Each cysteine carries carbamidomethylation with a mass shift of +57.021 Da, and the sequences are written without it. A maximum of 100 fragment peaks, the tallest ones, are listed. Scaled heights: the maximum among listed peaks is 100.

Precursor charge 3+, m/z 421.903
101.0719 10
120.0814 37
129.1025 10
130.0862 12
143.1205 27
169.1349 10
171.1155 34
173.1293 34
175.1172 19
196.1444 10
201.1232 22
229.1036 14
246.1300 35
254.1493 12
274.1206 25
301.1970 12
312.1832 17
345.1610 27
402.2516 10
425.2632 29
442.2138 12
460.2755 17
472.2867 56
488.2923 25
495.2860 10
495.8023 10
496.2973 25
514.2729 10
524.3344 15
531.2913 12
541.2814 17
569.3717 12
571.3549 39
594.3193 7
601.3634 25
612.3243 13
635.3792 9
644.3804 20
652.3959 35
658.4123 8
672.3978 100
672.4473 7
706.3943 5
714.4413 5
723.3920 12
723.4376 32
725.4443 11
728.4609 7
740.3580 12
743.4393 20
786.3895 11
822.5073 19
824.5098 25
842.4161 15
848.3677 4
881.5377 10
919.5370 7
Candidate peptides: {"CLAPVAQVLHR": "confident, 99%"}
PTMs: only the fixed ones
Chemical formula: C55H94N18O14S
Bonds covered: 9 of 10
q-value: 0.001
Measured neutral mass: 1262.687 Da
Cleavage: one end was not made by the enzyme
Assigned peaks: 652.40 (y5); 246.13 (a2); 723.44 (y6); 425.26 (y3); 345.16 (b3); 274.12 (b2); 175.12 (y1); 822.51 (y7); 541.28 (b5); 460.28 (y8++); 312.18 (y2); 524.33 (y4); 612.32 (b6); 442.21 (b4); 101.07 (immonium Q); 495.80 (y9++); 594.32 (b6-H2O); 919.54 (y8); 706.39 (y6-NH3)

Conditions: Protein cleavage by trypsin. Analysis was carried out on Orbitrap Fusion.